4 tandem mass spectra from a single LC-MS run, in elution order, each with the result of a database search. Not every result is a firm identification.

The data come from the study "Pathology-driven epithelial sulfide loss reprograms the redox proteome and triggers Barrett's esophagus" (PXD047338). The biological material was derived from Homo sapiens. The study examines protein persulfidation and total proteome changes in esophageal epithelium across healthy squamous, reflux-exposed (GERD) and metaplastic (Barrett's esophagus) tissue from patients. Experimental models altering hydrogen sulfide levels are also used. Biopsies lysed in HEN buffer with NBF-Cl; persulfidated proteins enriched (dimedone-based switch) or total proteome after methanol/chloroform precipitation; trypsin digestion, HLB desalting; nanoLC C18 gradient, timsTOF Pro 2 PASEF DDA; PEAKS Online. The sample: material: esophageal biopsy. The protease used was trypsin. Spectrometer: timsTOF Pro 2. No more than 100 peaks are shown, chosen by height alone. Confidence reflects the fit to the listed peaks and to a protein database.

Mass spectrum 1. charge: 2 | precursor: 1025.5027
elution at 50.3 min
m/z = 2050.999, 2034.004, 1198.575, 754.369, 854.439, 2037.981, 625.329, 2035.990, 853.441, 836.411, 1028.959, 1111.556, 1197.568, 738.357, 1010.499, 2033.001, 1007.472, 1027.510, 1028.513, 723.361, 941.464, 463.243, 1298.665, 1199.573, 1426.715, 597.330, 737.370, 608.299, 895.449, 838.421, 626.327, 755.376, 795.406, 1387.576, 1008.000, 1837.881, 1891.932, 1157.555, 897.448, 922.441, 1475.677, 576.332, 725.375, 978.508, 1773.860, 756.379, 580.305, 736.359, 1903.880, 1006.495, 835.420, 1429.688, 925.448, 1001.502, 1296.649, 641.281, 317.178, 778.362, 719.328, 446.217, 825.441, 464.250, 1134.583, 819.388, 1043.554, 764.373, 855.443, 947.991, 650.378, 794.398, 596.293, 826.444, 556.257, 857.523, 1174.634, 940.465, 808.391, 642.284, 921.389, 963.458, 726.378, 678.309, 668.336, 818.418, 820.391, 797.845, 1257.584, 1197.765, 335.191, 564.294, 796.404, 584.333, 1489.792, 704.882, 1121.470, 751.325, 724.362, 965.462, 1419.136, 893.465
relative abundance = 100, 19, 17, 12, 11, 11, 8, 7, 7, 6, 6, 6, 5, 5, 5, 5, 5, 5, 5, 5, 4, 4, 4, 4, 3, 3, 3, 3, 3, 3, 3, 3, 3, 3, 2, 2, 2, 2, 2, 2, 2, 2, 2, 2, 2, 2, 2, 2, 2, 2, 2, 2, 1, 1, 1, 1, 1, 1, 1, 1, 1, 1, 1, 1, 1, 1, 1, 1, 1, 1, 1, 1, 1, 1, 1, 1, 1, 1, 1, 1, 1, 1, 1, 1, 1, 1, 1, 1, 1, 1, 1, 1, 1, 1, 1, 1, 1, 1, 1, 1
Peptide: SAE(-h2o)LNKEVSTNTAM(ox)IQTSK
Confidence in the match: 35%
Other contenders: S(-h2o)AELNKEVSTNTAM(ox)IQTSK [25%]
These differ only in where the modification sits.
Neutral mass: 2048.991 Da
Explained peaks (first sequence): 335.19 y3 +TSK; 463.24 y4 +Q; 576.33 y5 +I; 723.36 y6 +M(ox); 794.40 y7 +A; 895.45 y8 +T; 1197.57 y11 +STN; 1296.65 y12 +V; 1891.93 y17; 625.33 b6; 754.37 b7 +E; 853.44 b8 +V; 940.47 b9 +S; 1903.88 b18; 317.18 y3-18; 446.22 y4-17; 608.30 b6-17; 736.36 b7-18; 835.42 b8-18; 836.41 b8-17; 922.44 b9-18; 597.33 a6; 726.38 a7; 825.44 a8; 464.25 y4+i; 626.33 b6+i; 724.36 y6+i; 755.38 b7+i; 756.38 b7+2i; 826.44 a8+i

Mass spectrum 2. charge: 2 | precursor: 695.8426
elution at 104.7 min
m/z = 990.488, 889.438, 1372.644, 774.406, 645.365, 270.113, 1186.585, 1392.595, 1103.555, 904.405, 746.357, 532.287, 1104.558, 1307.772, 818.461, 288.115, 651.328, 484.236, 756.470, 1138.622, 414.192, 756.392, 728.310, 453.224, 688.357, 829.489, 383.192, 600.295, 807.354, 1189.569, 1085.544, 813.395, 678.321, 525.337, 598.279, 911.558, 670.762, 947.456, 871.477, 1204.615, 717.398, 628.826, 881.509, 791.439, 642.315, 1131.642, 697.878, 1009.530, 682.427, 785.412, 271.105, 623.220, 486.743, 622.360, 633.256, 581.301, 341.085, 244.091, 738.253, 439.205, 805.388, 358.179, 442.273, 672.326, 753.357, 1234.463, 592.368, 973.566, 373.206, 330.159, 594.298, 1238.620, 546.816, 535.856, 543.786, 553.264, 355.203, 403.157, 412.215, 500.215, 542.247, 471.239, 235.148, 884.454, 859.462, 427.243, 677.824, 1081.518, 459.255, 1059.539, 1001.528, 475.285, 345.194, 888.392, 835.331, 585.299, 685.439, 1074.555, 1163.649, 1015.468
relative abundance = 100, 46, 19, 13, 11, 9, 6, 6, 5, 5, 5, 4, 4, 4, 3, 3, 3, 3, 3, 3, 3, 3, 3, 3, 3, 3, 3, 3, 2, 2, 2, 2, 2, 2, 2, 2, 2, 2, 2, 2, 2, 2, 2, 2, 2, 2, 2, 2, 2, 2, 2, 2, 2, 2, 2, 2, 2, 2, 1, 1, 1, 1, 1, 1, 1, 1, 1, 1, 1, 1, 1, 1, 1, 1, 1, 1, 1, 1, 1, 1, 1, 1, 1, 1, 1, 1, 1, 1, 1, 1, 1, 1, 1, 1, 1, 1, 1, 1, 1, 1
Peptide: ADTLTDEIN(-nh3)FLR
Confidence in the match: 70%
Other contenders: none
Neutral mass: 1389.671 Da
Explained peaks: 532.29 y4; 645.37 y5 +I; 774.41 y6 +E; 889.44 y7 +D; 990.49 y8 +T; 1103.56 y9 +L; 1204.62 y10 +T; 288.12 b3 +ADT; 756.39 y6-18; 486.74 y8-18^2; 1085.54 y9-18; 543.79 y9-17^2; 1186.59 y10-18; 594.30 y10-17^2; 651.33 y11-18^2; 270.11 b3-18; 383.19 b4-18; 484.24 b5-18; 728.31 b7-18; 1104.56 y9+i

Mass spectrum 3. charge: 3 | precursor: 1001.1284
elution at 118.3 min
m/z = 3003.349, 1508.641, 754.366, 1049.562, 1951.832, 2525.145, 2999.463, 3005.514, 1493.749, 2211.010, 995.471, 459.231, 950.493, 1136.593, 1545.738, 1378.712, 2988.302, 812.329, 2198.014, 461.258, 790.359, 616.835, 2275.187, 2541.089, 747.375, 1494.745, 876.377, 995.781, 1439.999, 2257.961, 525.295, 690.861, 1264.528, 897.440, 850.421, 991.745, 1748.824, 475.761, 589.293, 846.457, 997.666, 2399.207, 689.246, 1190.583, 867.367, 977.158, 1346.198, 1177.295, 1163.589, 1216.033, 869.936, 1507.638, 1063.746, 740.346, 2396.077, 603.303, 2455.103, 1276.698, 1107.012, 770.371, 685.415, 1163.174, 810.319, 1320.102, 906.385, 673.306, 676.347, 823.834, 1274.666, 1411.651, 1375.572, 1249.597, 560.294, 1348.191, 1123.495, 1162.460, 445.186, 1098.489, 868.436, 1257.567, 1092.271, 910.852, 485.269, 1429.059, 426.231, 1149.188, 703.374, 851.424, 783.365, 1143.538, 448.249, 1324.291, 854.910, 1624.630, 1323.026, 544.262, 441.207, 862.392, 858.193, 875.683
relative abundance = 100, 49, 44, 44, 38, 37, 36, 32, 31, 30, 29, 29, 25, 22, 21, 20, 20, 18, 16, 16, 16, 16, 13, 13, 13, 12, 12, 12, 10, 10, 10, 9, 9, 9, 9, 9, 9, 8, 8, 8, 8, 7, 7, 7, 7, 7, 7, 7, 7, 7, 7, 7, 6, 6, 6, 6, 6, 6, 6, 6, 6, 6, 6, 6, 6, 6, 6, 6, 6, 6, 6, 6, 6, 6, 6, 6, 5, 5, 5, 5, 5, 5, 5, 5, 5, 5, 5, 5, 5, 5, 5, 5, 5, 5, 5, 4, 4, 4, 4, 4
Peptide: SFIKDYPVVSIEDPFDQDDW(ox)GAWQK
Confidence in the match: 25%
Other contenders: SFIKDYPVVSIEDPFDQDDWGAW(ox)QK [5%]
These differ only in where the modification sits.
Neutral mass: 3000.363 Da
Explained peaks (first sequence): 461.26 y3 +WQK; 1264.53 y10; 1508.64 y12 +PF; 812.33 y13^2 +D; 754.37 b6; 950.49 b8 +PV; 475.76 b8^2; 1049.56 b9 +V; 525.30 b9^2; 1136.59 b10 +S; 1378.71 b12 +IE; 1493.75 b13 +D; 747.38 b13^2; 2211.01 b19; 2541.09 b22 +W(ox)GA; 445.19 y7-17^2; 560.29 b10-17^2; 616.84 b11-17^2; 2396.08 b20-17; 995.47 prec-17^3; 1494.75 b13+i

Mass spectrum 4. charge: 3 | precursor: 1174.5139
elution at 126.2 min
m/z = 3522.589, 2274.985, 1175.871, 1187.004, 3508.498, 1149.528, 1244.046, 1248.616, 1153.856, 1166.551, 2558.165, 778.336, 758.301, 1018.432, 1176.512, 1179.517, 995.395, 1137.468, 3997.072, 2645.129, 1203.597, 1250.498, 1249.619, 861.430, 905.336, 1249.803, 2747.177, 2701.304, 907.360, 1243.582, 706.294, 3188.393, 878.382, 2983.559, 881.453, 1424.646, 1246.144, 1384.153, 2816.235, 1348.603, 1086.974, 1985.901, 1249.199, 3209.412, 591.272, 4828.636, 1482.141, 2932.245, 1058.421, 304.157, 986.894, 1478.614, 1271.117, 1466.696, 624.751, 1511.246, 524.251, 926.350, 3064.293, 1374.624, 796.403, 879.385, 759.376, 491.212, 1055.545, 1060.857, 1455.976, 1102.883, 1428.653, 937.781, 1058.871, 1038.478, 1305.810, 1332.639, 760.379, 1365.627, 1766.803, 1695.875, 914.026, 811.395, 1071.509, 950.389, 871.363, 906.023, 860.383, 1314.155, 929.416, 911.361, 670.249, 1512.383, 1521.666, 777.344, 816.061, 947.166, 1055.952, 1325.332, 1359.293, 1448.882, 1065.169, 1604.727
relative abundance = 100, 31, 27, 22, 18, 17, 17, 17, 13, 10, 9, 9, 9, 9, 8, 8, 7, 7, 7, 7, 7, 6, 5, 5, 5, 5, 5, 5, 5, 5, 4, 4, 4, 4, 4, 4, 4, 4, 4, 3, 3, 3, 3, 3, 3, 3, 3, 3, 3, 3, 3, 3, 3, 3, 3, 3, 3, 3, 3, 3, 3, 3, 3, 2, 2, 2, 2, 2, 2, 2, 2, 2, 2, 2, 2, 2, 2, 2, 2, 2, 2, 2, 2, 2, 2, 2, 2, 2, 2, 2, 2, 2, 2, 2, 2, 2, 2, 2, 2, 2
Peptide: SNLFEDATSALVTGQSYENM(ox)VTEIMSM(diox)GYER
Confidence in the match: 35%
Other contenders: SNLFEDATSALVTGQSYENM(ox)VTEIM(diox)SMGYER [5%]
These differ only in where the modification sits.
Neutral mass: 3520.520 Da
Explained peaks (first sequence): 304.16 y2 +ER; 524.25 y4 +GY; 905.34 y7 +MSM(diox); 1018.43 y8 +I; 624.75 y10^2 +TE; 1058.42 y17^2; 1137.47 y19^2 +TG; 1187.00 y20^2 +V; 2816.24 y25; 591.27 b5; 706.29 b6 +D; 777.34 b7 +A; 878.38 b8 +T; 1149.53 b11 +SAL; 1248.62 b12 +V; 670.25 y5-17; 1521.67 y27-18^2; 860.38 b8-18; 1332.64 b13-17; 1604.73 b16-17; 1766.80 b17-18; 879.39 b8+i; 1249.62 b12+i